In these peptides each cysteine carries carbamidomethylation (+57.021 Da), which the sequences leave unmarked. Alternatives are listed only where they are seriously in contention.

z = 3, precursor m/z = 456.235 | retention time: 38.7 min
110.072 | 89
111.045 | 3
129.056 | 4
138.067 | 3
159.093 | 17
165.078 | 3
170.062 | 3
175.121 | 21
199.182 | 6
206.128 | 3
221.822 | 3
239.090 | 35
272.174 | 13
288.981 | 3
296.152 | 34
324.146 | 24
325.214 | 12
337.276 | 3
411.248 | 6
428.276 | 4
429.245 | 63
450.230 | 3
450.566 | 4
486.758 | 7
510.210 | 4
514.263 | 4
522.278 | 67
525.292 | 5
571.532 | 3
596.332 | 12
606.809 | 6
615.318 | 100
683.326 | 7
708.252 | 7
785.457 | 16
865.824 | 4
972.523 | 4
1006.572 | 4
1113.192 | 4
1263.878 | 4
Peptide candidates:
  HWADMLANPRR	near certain
Theoretical neutral mass: 1365.6724 Da
Matched intensity: 77%
Bonds covered: 6 of 10
Protein: Synaptotagmin-5 (SYT5, O00445)
Neutral mass: 1365.683 Da
Order taken from the database: M5-N8, P9-R10
Peak annotations: 110.072: immonium H, 159.093: immonium W, 175.121: y1+, 206.128: y3-NH3++, 296.152: a2+, 324.146: b2+, 411.248: y3-NH3+, 428.276: y3+, 429.245: y7++, 450.230: precursor-H2O+++, 450.566: precursor-H2O+++ isotope, 486.758: y8++, 510.210: b4+, 522.278: y9++, 525.292: y4-NH3+, 596.332: y5-NH3+, 606.809: y10-NH3++, 615.318: y10++, 972.523: y8+

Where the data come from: Source organism: Homo sapiens. The peptides come from proteins digested with trypsin. Fragmented by HCD.